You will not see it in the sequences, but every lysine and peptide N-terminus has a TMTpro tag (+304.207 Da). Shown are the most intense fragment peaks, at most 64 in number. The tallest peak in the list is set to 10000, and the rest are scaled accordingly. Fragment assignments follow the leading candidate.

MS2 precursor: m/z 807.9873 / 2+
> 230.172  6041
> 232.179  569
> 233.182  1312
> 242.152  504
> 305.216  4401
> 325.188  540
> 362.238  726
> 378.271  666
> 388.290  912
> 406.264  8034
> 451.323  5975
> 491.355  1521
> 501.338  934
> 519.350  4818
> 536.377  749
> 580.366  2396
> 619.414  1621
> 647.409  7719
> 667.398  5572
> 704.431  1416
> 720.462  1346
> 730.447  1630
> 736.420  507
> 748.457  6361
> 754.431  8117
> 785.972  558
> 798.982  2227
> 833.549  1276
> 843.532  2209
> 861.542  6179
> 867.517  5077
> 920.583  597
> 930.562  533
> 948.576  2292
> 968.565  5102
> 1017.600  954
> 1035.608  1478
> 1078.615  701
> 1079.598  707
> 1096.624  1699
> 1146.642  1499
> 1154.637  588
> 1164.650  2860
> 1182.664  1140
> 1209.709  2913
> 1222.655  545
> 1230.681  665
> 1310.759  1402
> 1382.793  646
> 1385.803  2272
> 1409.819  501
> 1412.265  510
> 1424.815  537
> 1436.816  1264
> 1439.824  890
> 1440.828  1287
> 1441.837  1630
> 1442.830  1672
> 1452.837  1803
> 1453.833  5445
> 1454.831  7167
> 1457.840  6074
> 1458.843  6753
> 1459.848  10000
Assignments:
y1+ +K: 451.323
y2+ +E: 580.366
y3+ +S: 667.398
y4+ +S: 754.431
y5+ +L: 867.517
y6+ +T: 968.565
y7+ +Q: 1096.624
y8+ +L: 1209.709
b1+ +T: 406.264
b2+ +L: 519.350
b3+ +Q: 647.409
b4+ +T: 748.457
b5+ +L: 861.542
b6+ +S: 948.576
b7+ +S: 1035.608
b8+ +E: 1164.650
y4-H2O+: 736.420
y7-H2O+: 1078.615
y7-NH3+: 1079.598
b2-H2O+: 501.338
b4-H2O+: 730.447
b5-H2O+: 843.532
b6-H2O+: 930.562
b7-H2O+: 1017.600
b8-H2O+: 1146.642
a1+: 378.271
a2+: 491.355
a3+: 619.414
a4+: 720.462
a5+: 833.549
a6+: 920.583
precursor-H2O++: 798.982
int(LQ): 242.152
whole tag: 305.216
Interpretation: TLQTLSSEK, high, 99%
Formula: C58[13C]14H125N13[15N]4O23
Calculated monoisotopic mass: 1613.9485 Da
Explained intensity: 60%
Bond coverage: 8 of 8
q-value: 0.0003
Order not fixed by the main ion series: none

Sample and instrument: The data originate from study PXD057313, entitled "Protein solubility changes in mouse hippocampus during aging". Taxon: Mus musculus. Hippocampal tissue fractions run on short gels, in-gel trypsin digestion, TMT18-plex labelling, pooled, basic pH RP fractionation, nano C18 90 min gradient LC-MS/MS on Orbitrap Exploris 480, data-dependent HCD. Peptides were generated by digestion with trypsin. MS instrument: Orbitrap Exploris 480 | fragmentation: HCD.